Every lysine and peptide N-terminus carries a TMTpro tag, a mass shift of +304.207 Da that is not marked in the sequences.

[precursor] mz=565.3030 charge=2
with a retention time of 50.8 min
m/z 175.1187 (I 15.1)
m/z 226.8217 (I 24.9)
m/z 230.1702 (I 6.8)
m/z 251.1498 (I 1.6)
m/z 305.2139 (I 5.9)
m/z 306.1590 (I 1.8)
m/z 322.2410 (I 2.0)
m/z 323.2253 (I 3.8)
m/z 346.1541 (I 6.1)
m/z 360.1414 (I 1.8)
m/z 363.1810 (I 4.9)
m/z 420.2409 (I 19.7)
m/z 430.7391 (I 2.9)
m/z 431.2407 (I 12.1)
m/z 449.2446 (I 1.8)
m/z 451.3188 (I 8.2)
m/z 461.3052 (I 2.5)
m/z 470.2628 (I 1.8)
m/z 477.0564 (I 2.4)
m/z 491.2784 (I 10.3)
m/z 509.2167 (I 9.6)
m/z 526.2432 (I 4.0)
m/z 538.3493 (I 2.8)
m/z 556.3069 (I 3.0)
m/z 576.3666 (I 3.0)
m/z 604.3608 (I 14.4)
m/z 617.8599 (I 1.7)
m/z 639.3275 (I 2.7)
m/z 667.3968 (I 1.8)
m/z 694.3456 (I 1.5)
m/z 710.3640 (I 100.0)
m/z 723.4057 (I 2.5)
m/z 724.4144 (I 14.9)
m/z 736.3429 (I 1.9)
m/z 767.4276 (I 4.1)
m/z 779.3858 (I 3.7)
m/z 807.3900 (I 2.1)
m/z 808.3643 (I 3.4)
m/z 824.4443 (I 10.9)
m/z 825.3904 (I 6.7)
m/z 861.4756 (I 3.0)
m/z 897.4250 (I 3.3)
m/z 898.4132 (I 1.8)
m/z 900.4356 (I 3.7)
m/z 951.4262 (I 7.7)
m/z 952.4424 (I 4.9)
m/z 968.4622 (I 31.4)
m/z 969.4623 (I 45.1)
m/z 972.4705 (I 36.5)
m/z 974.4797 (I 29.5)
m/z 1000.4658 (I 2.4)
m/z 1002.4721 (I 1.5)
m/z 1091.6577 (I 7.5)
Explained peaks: 710.36: y6, 420.24: b1, 175.12: y1, 604.36: b3, 824.44: b5, 491.28: b2, 509.22: y4-NH3, 346.15: y3-NH3, 305.21: tag ion, 363.18: y3, 767.43: b4, 526.24: y4, 576.37: a3, 639.33: y5, 306.16: y2
Potential peptides:
  N[Deamidated]AIYGMR (secure)
Modified residues: deamidation on N1 | Chemical formula: C43[13C]7H81N11[15N]2O14S | Intensity explained: 42% | Bond coverage: 6 of 6 | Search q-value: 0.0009 | Source protein: Protein translocase subunit SecA (secA, Q6MR29) | Residues: 644-650 | Species: Bdellovibrio bacteriovorus | Precursor neutral mass: 1128.591 Da

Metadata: Digestion of the proteins employed trypsin. MS/MS acquired on Orbitrap Fusion Lumos.